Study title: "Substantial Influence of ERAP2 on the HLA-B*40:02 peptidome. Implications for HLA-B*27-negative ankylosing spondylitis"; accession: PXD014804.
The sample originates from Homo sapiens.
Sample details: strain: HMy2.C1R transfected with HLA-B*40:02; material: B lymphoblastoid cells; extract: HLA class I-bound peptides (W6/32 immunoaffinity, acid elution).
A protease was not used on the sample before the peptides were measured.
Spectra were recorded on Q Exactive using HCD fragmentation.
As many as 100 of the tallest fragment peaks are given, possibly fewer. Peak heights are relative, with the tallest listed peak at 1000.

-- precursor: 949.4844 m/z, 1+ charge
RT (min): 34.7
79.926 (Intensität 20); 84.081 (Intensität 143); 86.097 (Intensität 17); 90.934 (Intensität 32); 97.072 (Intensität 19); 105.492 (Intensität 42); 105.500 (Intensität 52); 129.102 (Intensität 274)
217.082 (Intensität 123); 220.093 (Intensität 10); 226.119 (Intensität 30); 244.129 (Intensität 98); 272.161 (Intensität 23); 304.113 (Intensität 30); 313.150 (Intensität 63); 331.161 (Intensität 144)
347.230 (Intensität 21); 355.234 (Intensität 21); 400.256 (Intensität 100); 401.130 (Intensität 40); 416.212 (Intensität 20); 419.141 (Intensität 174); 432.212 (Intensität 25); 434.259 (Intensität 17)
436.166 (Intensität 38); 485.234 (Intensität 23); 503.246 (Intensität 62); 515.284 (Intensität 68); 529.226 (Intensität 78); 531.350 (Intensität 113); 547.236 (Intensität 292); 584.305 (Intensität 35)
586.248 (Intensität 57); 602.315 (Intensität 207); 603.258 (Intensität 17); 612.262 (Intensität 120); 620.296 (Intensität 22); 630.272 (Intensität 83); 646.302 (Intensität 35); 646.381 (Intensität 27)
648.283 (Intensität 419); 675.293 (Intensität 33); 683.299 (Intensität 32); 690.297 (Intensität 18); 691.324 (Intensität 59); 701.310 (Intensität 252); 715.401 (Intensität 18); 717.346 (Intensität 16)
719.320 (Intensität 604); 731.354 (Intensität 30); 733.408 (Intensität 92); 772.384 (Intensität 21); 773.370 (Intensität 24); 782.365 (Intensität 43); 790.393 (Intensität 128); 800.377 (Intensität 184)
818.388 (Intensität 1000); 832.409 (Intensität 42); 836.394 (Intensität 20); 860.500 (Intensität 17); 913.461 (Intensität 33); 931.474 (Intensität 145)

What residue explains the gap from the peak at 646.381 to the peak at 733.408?
The residue matching the gap of 87.027 is serine (S), residue mass 87.032.

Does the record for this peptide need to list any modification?
Modifications to report: none.

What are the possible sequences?
1. SESDKTAVL: confident

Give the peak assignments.
818.388 [b8], 719.320 [b7], 648.283 [b6], 547.236 [b5], 701.310 [b7-H2O], 800.377 [b8-H2O], 419.141 [b4], 931.474 [p-H2O], 331.161 [internal SDK], 84.081 [immonium K-NH3], 790.393 [a8], 217.082 [b2], 531.350 [y5], 400.256 [internal KTAV], 244.129 [internal DK], 733.408 [y7], 630.272 [b6-H2O], 529.226 [b5-H2O], 313.150 [internal SDK-H2O], 691.324 [a7], 401.130 [b4-H2O], 304.113 [b3], 646.381 [y6], 432.212 [internal SDKT], 272.161 [internal TAV], 416.212 [internal DKTA], 715.401 [y7-H2O], 86.097 [immonium L/I]

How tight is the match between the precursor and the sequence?
Error in ppm: +0.8 (calculated m/z 949.4837).

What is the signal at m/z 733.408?
m/z 733.408 represents y7, namely the last 7 residues (SDKTAVL), charge 1+.